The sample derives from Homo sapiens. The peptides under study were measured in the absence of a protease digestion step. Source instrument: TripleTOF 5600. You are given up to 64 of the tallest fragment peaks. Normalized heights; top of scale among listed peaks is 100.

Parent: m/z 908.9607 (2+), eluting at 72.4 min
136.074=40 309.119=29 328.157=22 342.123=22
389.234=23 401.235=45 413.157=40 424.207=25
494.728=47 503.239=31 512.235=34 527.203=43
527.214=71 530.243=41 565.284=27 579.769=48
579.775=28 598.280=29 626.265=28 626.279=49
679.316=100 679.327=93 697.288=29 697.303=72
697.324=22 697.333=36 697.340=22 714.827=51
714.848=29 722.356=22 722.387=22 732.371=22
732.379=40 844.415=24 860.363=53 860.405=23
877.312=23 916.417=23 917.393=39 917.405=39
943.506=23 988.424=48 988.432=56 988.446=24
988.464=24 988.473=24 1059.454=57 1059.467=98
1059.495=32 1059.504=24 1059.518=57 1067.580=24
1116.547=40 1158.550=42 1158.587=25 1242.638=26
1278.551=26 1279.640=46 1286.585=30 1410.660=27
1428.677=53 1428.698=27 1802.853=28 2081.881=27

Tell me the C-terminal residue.
Glycine, symbol G.

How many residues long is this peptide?
It has 19 residues.

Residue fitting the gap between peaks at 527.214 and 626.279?
A residue mass of 99.068, that of valine (V), matches the observed gap of 99.065.

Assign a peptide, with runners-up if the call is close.
NPDEAVAYGAAVQAAILSG - 0.98

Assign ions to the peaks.
389.234	y4+
527.214	b5+
626.279	b6+
697.324	b7+
860.363	b8+
917.405	b9+
988.432	b10+
1059.467	b11+
1158.550	b12+
1286.585	b13+
1428.677	b15+
309.119	b3-H2O+
679.316	b7-H2O+
1410.660	b15-H2O+
598.280	a6+
512.235	int(PDEAV)
136.074	immonium Y

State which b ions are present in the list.
b5, b6, b7, b8, b9, b10, b11, b12, b13 and b15.